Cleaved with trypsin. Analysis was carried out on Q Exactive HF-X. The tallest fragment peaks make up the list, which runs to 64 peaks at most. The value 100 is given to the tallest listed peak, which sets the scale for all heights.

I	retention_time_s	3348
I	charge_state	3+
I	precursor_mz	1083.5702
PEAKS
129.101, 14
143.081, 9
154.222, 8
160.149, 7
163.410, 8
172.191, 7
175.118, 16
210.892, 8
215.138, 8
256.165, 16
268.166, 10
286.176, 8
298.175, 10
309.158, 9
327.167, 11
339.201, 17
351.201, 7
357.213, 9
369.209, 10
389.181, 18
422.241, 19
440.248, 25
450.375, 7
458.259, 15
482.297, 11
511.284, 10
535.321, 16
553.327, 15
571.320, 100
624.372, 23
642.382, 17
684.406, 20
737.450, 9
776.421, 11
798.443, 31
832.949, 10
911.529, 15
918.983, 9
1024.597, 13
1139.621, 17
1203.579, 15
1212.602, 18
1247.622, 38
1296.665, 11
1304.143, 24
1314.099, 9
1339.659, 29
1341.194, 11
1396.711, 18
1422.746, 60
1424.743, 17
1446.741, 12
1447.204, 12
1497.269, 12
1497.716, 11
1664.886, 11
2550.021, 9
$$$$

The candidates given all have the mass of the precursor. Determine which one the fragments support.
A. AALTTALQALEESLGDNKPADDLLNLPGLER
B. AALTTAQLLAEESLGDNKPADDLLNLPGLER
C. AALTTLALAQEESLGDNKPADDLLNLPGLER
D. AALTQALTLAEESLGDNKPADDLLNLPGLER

It's C: AALTTLALAQEESLGDNKPADDLLNLPGLER. Totals of matched b and y ions: 19 for A, 18 for B, 21 for C and 16 for D.

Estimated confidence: 0.99
Labelled peaks: [(175.118, "y_1 +R"), (571.320, "y_5"), (684.406, "y_6 +L"), (798.443, "y_7 +N"), (911.529, "y_8 +L"), (1024.597, "y_9 +L"), (1139.621, "y_10 +D"), (1422.746, "y_13 +PAD"), (1664.886, "y_15 +NK"), (832.949, "y_15²⁺"), (918.983, "y_17²⁺ +GD"), (1247.622, "y_23²⁺"), (1304.143, "y_24²⁺ +L"), (1339.659, "y_25²⁺ +A"), (1446.741, "y_27²⁺ +TL"), (1497.269, "y_28²⁺ +T"), (143.081, "b_2 +AA"), (256.165, "b_3 +L"), (357.213, "b_4 +T"), (458.259, "b_5 +T"), (642.382, "b_7 +LA"), (1203.579, "y_22-NH3²⁺"), (339.201, "b_4-H2O"), (440.248, "b_5-H2O"), (553.327, "b_6-H2O"), (624.372, "b_7-H2O"), (737.450, "b_8-H2O"), (215.138, "LT internal"), (268.166, "LPG internal"), (286.176, "ALT internal")]